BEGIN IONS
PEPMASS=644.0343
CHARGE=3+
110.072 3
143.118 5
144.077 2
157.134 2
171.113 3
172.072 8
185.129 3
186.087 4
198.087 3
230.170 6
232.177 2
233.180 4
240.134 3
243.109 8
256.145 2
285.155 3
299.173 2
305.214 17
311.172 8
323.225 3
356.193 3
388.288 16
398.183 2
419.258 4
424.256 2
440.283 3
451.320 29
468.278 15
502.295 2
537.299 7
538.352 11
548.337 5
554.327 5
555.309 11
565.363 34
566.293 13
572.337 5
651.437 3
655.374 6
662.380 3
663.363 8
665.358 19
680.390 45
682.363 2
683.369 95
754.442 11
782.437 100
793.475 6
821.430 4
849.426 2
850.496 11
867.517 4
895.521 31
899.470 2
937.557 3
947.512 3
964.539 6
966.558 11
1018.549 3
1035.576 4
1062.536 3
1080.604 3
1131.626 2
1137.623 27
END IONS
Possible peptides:
1. (tmtpro)-YSQVLANGLDNK(tmtpro) (near certain)
Chemical formula: C73[13C]14H142N18[15N]4O26 | Precursor mass error: -0.3 ppm | Matched intensity: 82% | Protein: Small ribosomal subunit protein uS13 (RPS18, A0A9F2WL49) | Taxon: Python bivittatus | Observed mass: 1929.081 Da | Residues the ladder does not order: none
Labelled peaks: 143.118 GL-CO internal, 144.077 NG-CO internal, 157.134 LA-CO internal, 171.113 GL internal, 172.072 NG internal, 185.129 LA internal, 186.087 AN internal, 243.109 ANG internal, 285.155 NGL internal, 299.173 LAN internal, 305.214 whole tag, 356.193 LANG internal, 440.283 a1, 451.320 y1, 468.278 b1, 537.299 b2-H2O, 548.337 y2-NH3, 555.309 b2, 565.363 y2, 655.374 a3, 662.380 y3-H2O, 663.363 y3-NH3, 665.358 b3-H2O, 680.390 y3, 683.369 b3, 754.442 a4, 782.437 b4, 793.475 y4, 850.496 y5, 895.521 b5, 947.512 y6-NH3, 964.539 y6, 966.558 b6, 1018.549 y7-NH3, 1035.576 y7, 1080.604 b7, 1131.626 y8-NH3, 1137.623 b8

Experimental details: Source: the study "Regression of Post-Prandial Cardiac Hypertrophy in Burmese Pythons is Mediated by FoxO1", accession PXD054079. Sample organism: Python bivittatus. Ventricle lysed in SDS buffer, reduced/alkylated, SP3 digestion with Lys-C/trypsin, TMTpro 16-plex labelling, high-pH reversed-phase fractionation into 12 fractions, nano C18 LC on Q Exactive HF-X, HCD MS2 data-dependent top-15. Experimental condition: material: heart ventricle tissue; mixed: pooled feeding timepoints (TMT multiplex). Enzymatic digestion was performed using trypsin. Instrument used: Q Exactive HF-X. These are deconvoluted peaks, so an ion of higher charge, the precursor included, can appear at its 1+ m/z.